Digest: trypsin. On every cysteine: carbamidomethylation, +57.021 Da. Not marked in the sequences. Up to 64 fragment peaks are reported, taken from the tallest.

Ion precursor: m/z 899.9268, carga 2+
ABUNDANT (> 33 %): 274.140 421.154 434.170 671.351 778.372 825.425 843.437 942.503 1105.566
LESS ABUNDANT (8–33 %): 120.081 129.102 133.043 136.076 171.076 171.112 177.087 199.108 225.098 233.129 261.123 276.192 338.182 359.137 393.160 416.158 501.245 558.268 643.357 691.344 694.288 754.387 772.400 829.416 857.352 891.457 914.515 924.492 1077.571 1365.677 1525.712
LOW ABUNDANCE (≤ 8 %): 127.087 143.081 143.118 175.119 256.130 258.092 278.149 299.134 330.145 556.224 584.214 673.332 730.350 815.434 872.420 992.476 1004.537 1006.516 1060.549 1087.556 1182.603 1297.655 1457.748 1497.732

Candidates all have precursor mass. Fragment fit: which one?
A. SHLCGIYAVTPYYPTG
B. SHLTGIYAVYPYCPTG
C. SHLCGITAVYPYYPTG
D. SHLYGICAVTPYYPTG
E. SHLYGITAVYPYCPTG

Option E.

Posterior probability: 99%
Assignments:
m/z 177.087: y2
m/z 274.140: y3
m/z 434.170: y4
m/z 694.288: y6
m/z 857.352: y7
m/z 225.098: b2
m/z 338.182: b3
m/z 501.245: b4
m/z 558.268: b5
m/z 671.351: b6
m/z 772.400: b7
m/z 843.437: b8
m/z 942.503: b9
m/z 1105.566: b10
m/z 1365.677: b12
m/z 1525.712: b13
m/z 256.130: y3-H2O
m/z 416.158: y4-H2O
m/z 754.387: b7-H2O
m/z 825.425: b8-H2O
m/z 924.492: b9-H2O
m/z 1087.556: b10-H2O
m/z 643.357: a6
m/z 914.515: a9
m/z 1077.571: a10
m/z 143.118: internal-GI-CO
m/z 171.112: internal-GI
m/z 199.108: internal-PT
m/z 233.129: internal-YP-CO
m/z 258.092: internal-CP
m/z 261.123: internal-YP
m/z 359.137: internal-CPT
m/z 421.154: internal-PYC
m/z 584.214: internal-YPYC
m/z 133.043: Imm-C(cam)
m/z 136.076: Imm-Y